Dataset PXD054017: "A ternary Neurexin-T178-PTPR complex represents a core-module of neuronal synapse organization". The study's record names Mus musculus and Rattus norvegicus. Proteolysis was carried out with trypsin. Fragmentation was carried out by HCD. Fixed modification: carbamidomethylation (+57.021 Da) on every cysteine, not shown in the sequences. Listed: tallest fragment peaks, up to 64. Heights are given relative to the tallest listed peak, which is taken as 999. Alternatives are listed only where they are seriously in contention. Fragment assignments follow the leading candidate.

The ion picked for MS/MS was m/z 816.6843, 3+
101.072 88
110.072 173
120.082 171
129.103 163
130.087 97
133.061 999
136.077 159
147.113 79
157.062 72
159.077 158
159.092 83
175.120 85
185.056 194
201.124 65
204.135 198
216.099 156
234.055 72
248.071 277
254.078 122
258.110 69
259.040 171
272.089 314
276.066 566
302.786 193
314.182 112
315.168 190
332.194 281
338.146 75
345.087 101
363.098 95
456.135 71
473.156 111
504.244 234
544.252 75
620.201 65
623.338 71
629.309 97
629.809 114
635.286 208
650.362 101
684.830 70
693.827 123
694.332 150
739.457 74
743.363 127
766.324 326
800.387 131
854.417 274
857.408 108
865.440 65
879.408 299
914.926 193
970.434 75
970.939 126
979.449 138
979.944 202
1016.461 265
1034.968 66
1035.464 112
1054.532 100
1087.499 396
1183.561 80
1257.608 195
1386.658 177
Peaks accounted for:
m/z 276.066: b2+
m/z 1087.499: y10+
m/z 766.324: y7+
m/z 879.408: y8+
m/z 332.194: y3+
m/z 248.071: a2+
m/z 1016.461: y9+
m/z 504.244: y5+
m/z 635.286: y6+
m/z 979.944: y18++ iso1
m/z 204.135: y2+
m/z 1257.608: y12+
m/z 914.926: y17++
m/z 315.168: y3-NH3+
m/z 1386.658: y13+
m/z 110.072: imm(H)
m/z 129.103: y1-H2O+
m/z 216.099: internal SQ
m/z 694.332: y13++ iso1
m/z 979.449: y18++
m/z 800.387: y15++
m/z 743.363: y14++
m/z 970.939: y18-NH3++
m/z 693.827: y13++
m/z 629.809: y12++ iso1
m/z 1035.464: y19-NH3++ iso1
m/z 314.182: y3-H2O+
m/z 857.408: y16++
m/z 345.087: b3-H2O+
m/z 130.087: y1-NH3+
m/z 629.309: y12++
m/z 363.098: b3+
m/z 101.072: imm(Q)
m/z 1183.561: y11-NH3+
m/z 147.113: y1+
m/z 970.434: y18-H2O++
m/z 544.252: y10++
m/z 684.830: y13-H2O++
m/z 258.110: internal QE
m/z 1034.968: y19-NH3++
m/z 620.201: b5+
ID: DCSQEDNNVEGLAHLMMGDQGK [0.99]
Modified residues: only the fixed ones; Formula: C96H154N30O39S3; Calculated monoisotopic mass: 2447.0152 Da; Precursor mass error: +6.5 ppm; Matched intensity: 64%; Bonds covered: 18 of 21; Precursor neutral mass: 2447.031 Da